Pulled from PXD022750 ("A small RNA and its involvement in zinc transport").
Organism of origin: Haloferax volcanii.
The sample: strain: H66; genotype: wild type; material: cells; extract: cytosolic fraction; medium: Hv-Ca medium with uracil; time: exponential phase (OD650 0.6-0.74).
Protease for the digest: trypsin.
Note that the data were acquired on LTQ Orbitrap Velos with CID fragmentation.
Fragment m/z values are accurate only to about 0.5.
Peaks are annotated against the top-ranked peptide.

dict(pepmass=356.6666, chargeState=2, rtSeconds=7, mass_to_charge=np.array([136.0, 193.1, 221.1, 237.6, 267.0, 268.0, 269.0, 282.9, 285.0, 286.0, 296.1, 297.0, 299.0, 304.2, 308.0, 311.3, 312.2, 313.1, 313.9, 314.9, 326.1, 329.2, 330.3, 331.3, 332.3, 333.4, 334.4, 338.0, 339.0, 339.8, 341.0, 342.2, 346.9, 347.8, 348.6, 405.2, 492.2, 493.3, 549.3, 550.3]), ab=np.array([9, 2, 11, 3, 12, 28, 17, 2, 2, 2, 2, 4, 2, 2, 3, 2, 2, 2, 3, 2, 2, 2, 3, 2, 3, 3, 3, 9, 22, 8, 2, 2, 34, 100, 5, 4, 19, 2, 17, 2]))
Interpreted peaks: 347.8 [prec-H2O^2] | 492.2 [y6] | 549.3 [y7] | 221.1 [b2] | 405.2 [y5] | 308.0 [b3] | 193.1 [a2] | 550.3 [y7 isotope] | 493.3 [y6 isotope]
Best match: YGSGGGSK [probable]
PTMs: none | Chemical formula: C29H45N9O12 | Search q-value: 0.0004 | Protein: Keratin, type II cytoskeletal 2 epidermal (KRT2, P35908) | Precursor neutral mass: 711.319 Da